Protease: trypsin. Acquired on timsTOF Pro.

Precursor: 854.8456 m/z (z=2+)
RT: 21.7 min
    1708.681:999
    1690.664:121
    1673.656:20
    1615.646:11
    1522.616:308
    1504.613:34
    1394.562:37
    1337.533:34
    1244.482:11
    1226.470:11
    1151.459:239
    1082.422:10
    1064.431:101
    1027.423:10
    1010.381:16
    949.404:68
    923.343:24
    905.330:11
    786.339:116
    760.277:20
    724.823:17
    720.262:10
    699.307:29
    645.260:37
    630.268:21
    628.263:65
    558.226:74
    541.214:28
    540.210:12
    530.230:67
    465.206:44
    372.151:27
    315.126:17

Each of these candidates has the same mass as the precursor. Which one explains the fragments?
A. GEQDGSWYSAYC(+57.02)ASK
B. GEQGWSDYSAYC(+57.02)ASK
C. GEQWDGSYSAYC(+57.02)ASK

B
Number of matched b and y ions: 11 for A, 17 for B and 11 for C.

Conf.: 99%
Fragment matches: 315.126 = b3; 372.151 = b4; 465.206 = y4; 530.230 = a5; 540.210 = b5-H2O; 558.226 = b5; 628.263 = y5; 645.260 = b6; 699.307 = y6; 760.277 = b7; 786.339 = y7; 905.330 = b8-H2O; 923.343 = b8; 949.404 = y8; 1010.381 = b9; 1064.431 = y9; 1151.459 = y10; 1226.470 = b11-H2O; 1244.482 = b11; 1337.533 = y11; 1394.562 = y12; 1504.613 = y13-H2O; 1522.616 = y13; 1708.681 = prec